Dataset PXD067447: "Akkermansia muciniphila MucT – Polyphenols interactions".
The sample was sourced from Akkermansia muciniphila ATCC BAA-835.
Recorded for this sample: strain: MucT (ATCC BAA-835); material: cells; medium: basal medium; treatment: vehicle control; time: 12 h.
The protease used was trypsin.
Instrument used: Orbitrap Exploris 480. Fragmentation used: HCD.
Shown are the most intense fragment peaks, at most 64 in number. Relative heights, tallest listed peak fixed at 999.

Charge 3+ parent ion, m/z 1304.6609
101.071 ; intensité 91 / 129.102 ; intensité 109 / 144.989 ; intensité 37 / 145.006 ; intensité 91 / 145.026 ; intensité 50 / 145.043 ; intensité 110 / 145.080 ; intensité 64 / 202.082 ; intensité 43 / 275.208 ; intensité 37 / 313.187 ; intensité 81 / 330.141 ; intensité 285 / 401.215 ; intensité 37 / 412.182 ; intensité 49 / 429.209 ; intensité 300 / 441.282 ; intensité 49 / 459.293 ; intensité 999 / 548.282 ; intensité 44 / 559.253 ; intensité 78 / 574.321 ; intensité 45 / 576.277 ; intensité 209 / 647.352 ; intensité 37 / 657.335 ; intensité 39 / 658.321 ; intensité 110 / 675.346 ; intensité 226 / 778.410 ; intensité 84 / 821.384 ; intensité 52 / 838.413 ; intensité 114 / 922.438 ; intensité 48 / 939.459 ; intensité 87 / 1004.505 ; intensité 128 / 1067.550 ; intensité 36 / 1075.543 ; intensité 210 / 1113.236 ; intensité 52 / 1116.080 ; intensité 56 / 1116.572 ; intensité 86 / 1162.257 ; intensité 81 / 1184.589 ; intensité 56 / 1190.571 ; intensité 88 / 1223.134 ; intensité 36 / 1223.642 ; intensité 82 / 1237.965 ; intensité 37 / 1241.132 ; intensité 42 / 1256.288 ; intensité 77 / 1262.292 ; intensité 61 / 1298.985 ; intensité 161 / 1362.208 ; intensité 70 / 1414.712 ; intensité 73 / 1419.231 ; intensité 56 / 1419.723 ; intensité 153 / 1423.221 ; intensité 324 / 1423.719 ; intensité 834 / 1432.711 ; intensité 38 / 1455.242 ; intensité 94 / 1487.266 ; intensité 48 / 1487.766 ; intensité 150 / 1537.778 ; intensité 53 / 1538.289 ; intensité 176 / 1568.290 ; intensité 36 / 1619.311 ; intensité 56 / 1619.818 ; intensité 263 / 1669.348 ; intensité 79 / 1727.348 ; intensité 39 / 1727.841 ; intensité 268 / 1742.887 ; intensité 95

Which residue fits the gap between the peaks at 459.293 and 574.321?
The spacing of 115.028 matches aspartate (D), whose residue mass is 115.027.

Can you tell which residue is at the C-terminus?
Lysine, written K.

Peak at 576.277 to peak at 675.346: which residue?
Gap: 99.069 | Match: valine (V) | Residue mass: 99.068

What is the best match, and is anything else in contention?
* SNQVFVYTKPGMDITPTVMKELNKDAPEGFDPSKK: 99%

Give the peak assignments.
101.071 = imm Q | 129.102 = y1-H2O+ | 202.082 = b2+ | 275.208 = y2+ | 313.187 = PSK internal | 330.141 = b3+ | 401.215 = a4+ | 412.182 = b4-NH3+ | 429.209 = b4+ | 441.282 = y4-H2O+ | 459.293 = y4+ | 548.282 = a5+ | 559.253 = b5-NH3+ | 574.321 = y5+ | 576.277 = b5+ | 647.352 = a6+ | 657.335 = b6-H2O+ | 658.321 = b6-NH3+ | 675.346 = b6+ | 778.410 = y7+ | 821.384 = b7-NH3+ | 838.413 = b7+ | 922.438 = b8-NH3+ | 939.459 = b8+ | 1004.505 = y9+ | 1067.550 = b9+ | 1075.543 = y10+ | 1116.080 = y20++ | 1116.572 = y20++ 13C | 1190.571 = y11+ | 1223.134 = y22++ | 1223.642 = y22++ 13C | 1298.985 = prec-NH3+++ | 1423.221 = y26++ | 1423.719 = y26++ 13C | 1432.711 = y13+ | 1487.266 = y27++ | 1487.766 = y27++ 13C | 1537.778 = y28++ | 1538.289 = y28++ 13C | 1619.311 = y29++ | 1727.348 = b31++

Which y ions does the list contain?
y2, y4, y5, y7, y9, y10, y11, y13, y20, y22, y26, y27, y28 and y29.

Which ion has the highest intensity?
mz=459.293; ion=y4+; description=the last 4 residues (PSKK), charge 1+